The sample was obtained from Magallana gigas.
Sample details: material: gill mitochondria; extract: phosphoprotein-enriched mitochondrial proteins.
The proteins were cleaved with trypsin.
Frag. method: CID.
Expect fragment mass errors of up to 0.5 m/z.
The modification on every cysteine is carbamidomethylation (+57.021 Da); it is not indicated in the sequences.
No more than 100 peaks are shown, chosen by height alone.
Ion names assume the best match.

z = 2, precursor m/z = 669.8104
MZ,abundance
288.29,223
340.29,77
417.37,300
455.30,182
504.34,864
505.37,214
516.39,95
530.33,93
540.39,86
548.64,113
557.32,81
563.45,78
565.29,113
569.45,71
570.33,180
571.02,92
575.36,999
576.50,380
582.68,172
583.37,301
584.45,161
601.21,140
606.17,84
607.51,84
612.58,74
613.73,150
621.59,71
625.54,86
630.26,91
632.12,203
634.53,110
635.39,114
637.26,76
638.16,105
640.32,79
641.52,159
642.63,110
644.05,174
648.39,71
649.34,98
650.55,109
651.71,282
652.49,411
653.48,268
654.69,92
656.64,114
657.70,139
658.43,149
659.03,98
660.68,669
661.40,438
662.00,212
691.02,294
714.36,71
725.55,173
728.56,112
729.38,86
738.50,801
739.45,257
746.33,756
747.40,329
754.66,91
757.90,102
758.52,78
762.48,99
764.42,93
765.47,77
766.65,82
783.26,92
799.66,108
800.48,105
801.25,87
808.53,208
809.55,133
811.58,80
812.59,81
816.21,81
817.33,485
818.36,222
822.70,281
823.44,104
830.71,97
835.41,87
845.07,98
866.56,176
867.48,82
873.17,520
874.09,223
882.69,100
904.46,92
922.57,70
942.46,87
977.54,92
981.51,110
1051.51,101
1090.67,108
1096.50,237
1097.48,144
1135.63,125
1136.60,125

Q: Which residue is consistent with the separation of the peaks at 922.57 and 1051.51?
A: They sit 128.94 apart, and that matches glutamate (E) (residue mass 129.04).

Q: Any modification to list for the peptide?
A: None.

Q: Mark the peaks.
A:
288.29  y2 +LR
417.37  y3 +E
504.34  y4 +S
575.36  y5 +A
738.50  y6 +Y
866.56  y7 +Q
981.51  y8 +D
1096.50  y9 +D
601.21  b5
764.42  b6 +Y
835.41  b7 +A
922.57  b8 +S
1051.51  b9 +E
557.32  y5-18
340.29  b3-18
455.30  b4-18
583.37  b5-18
746.33  b6-18
817.33  b7-18
904.46  b8-18
660.68  precursor-18(2+)
505.37  y4 isotope
576.50  y5 isotope
739.45  y6 isotope
747.40  b6-18 isotope
867.48  y7 isotope
1097.48  y9 isotope

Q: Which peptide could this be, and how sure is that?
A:
1. ELDDQYASELR | firm

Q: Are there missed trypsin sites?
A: None.

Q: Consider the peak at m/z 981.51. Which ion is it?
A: The ion observed at m/z 981.51 is y8. It represents the last 8 residues (DQYASELR), charge 1+.